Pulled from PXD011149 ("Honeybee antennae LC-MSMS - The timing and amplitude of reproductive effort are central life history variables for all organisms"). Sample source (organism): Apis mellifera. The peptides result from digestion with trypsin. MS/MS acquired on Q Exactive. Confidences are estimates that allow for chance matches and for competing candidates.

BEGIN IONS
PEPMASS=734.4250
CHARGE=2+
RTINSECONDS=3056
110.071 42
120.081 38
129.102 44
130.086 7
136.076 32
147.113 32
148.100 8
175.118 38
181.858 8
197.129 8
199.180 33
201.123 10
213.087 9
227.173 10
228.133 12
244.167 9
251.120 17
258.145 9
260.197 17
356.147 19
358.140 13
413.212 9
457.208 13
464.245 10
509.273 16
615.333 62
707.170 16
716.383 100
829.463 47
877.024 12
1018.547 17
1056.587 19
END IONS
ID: ILNANLITPEEIK
Confidence: 99%
Other candidates: n/a
Error: +0.7 ppm | Backbone bonds with an ion: 7 of 12 | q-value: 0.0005 | Precursor neutral mass: 1466.835 Da | Order taken from the database: N3-A4, N5-L6, P9-E11
Assignments:
mz,ion
147.113,y1
260.197,y2
615.333,y5
716.383,y6
829.463,y7
1056.587,y9
227.173,b2
129.102,y1-18
130.086,y1-17
509.273,b5-17
199.180,a2
228.133,internal LN
413.212,internal LNAN